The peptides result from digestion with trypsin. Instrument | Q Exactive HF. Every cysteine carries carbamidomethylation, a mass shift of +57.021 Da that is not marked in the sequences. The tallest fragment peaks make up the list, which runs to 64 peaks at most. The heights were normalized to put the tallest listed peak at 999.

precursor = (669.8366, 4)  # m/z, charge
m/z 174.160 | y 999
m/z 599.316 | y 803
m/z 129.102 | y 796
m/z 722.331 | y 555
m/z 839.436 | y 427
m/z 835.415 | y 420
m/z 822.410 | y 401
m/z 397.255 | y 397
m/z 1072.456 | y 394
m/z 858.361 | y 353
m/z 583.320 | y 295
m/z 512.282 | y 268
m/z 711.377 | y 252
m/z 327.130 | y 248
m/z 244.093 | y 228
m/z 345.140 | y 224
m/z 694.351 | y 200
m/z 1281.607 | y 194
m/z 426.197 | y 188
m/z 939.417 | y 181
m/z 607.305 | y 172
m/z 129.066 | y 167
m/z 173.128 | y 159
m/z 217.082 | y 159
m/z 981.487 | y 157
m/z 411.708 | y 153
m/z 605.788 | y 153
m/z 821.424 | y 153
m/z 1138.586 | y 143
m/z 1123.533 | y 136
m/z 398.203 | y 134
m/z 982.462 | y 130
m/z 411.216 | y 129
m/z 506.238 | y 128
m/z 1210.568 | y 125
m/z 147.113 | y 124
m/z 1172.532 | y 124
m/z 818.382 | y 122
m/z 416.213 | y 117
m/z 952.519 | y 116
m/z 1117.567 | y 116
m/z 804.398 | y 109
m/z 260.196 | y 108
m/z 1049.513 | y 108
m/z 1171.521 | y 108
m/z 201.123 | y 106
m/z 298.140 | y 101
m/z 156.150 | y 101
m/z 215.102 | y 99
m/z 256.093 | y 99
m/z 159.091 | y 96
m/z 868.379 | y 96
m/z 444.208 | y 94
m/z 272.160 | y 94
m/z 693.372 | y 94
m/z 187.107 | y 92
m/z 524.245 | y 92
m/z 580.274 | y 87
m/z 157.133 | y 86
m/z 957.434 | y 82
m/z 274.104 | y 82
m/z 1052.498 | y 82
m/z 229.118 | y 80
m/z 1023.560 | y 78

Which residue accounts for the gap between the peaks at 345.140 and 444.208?
Gap: 99.068 | Match: valine (V) | Residue mass: 99.068

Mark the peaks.
147.113 = y1 +K, 260.196 = y2 +L, 397.255 = y3 +H, 512.282 = y4 +N[Deamidated], 583.320 = y5 +A, 711.377 = y6 +Q, 839.436 = y7 +Q, 952.519 = y8 +I, 1023.560 = y9 +A, 1138.586 = y10 +D, 607.305 = y16^3+, 981.487 = y18^2+ +AA, 129.066 = b2 +AG, 244.093 = b3 +D, 345.140 = b4 +T, 444.208 = b5 +V, 129.102 = y1-H2O, 694.351 = y6-NH3, 822.410 = y7-NH3, 411.708 = y7-NH3^2+, 327.130 = b4-H2O, 426.197 = b5-H2O, 818.382 = b17-H2O^2+, 416.213 = a5, 256.093 = internal GDT-H2O, 272.160 = internal SAI, 274.104 = internal GDT

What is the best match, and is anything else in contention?
AGDTVSAIAADHNTTIDAIQQAN[Deamidated]HLK - 98%